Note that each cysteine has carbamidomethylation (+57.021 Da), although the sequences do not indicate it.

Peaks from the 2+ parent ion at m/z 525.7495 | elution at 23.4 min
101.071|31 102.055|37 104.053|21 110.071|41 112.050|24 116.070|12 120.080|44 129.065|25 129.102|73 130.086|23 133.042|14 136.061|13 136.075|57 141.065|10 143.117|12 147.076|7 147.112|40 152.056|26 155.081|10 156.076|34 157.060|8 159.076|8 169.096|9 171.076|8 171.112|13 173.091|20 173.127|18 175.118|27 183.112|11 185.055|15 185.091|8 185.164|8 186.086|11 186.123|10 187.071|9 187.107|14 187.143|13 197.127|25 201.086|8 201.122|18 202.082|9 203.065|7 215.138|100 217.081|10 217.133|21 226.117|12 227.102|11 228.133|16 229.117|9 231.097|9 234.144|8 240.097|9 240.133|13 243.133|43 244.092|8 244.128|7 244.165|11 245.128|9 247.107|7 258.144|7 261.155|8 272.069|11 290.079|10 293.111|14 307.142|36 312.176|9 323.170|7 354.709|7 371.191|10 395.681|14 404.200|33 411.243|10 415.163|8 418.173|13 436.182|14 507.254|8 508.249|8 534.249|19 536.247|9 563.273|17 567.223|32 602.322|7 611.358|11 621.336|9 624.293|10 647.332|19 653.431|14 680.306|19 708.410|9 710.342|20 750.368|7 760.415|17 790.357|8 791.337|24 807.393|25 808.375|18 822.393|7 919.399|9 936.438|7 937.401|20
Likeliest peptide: IEQLMECK [99%]
Modifications: only the fixed ones; Precursor error: -3.9 ppm; Explained intensity: 34%; Cleavages seen: 7 of 7; Protein match: Serine/threonine-protein phosphatase (LOC116308487, A0A6P8J538); Location: 15-22; Precursor neutral mass: 1049.484 Da; Cleavage: one end was not made by the enzyme; Order not fixed by the main ion series: none
Interpreted peaks:
147.11	y1
307.14	y2
436.18	y3
567.22	y4
680.31	y5
937.40	y7
243.13	b2
371.19	b3
129.10	y1-H2O
130.09	y1-NH3
418.17	y3-H2O
790.36	y6-H2O
791.34	y6-NH3
395.68	y6-H2O^2+
919.40	y7-H2O
215.14	a2
101.07	Q immonium
102.06	E immonium
104.05	M immonium
133.04	C(cam) immonium

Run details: The material is from Actinia fragacea. Proteome survey of the sea anemone Actinia fragacea, comparing the venomous nematocyst extract with four tissues (acrorhagi, tentacles, mesenteric filaments, column) and mucus secretion. Nematocysts were isolated from pooled tentacles of specimen batches, and tissues and mucus were dissected from three specimens, to catalogue toxins, antimicrobial peptides and other bioactive proteins. Experimental condition: extract: SDT buffer protein extract, trypsin digest. Digested with trypsin. These are HCD spectra acquired on Q Exactive HF.